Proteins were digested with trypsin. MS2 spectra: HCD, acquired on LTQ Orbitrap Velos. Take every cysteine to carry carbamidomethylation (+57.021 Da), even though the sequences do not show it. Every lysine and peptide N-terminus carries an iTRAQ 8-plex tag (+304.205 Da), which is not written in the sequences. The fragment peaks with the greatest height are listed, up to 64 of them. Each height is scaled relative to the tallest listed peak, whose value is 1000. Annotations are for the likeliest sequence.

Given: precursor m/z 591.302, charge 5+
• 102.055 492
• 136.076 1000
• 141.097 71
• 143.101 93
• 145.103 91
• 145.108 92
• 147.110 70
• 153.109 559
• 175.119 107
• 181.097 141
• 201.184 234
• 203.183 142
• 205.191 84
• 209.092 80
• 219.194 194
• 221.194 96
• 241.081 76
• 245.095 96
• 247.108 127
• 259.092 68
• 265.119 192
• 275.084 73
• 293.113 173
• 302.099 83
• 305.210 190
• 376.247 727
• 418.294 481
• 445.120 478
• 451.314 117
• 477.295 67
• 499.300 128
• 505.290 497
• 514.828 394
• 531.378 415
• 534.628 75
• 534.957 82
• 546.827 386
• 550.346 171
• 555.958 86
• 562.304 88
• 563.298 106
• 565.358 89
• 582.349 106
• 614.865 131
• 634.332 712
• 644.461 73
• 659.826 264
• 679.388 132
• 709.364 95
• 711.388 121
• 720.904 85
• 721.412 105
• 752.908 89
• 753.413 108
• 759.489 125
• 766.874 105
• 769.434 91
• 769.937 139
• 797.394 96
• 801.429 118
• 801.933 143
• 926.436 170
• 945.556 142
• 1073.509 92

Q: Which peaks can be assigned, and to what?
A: {"136.076": "imm Y", "376.247": "b1", "634.332": "b3", "505.290": "b2", "102.055": "imm E", "514.828": "y7-CH4SO++", "546.827": "y7++", "305.210": "tag ion", "550.346": "y8-CH4SO++", "926.436": "b5", "679.388": "y10-CH4SO++", "499.300": "y5-CH4SO", "711.388": "y10++", "175.119": "y1", "563.298": "y5", "582.349": "y8++", "797.394": "b4", "1073.509": "b6", "555.958": "y12+++", "477.295": "a2"}

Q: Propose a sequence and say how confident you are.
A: {"AEEYEFLTPM(+15.99)EEAPKGM(+15.99)LAR": 0.99}

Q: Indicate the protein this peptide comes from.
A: Rho GDP-dissociation inhibitor 1 (Arhgdia, Q5XI73, Rattus norvegicus), residues 153 to 172.

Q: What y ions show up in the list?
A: y1, y5, y7, y8, y10 and y12.

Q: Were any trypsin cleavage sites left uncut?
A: Missed after K15; count 1.

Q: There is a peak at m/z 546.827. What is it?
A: For m/z 546.827, the assignment is y7++: the last 7 residues (PKGMLAR), charge 2+.